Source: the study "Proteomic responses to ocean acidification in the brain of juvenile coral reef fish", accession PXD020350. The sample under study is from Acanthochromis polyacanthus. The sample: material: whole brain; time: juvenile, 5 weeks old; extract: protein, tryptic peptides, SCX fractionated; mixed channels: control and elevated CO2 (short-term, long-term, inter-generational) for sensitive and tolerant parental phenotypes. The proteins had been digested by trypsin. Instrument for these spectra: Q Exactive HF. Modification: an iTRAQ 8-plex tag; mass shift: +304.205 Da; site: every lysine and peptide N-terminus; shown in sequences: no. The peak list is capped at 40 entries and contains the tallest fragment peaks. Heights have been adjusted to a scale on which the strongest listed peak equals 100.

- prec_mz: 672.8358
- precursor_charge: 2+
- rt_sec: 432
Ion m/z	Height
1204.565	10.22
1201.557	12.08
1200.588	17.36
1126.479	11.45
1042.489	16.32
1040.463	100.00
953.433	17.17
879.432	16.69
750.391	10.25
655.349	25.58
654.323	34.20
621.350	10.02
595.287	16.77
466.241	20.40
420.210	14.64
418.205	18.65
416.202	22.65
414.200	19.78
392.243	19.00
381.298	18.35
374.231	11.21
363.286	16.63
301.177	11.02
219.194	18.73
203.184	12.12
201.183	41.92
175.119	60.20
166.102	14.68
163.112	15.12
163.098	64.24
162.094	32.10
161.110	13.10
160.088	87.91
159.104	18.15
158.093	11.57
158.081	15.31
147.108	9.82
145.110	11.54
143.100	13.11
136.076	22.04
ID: STQEEYQR (confidence 99%)
Theoretical neutral mass: 1343.6624 Da; Mass error: -4.0 ppm; Share of listed intensity explained: 24%; Backbone bonds with an ion: 6 of 7; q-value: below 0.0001
Annotation: 175.119 [y_1], 136.076 [imm(Y)], 466.241 [y_3], 392.243 [b_1], 953.433 [y_7], 595.287 [y_4], 879.432 [b_5], 1042.489 [b_6], 158.093 [y_1-NH3], 750.391 [b_4], 621.350 [b_3]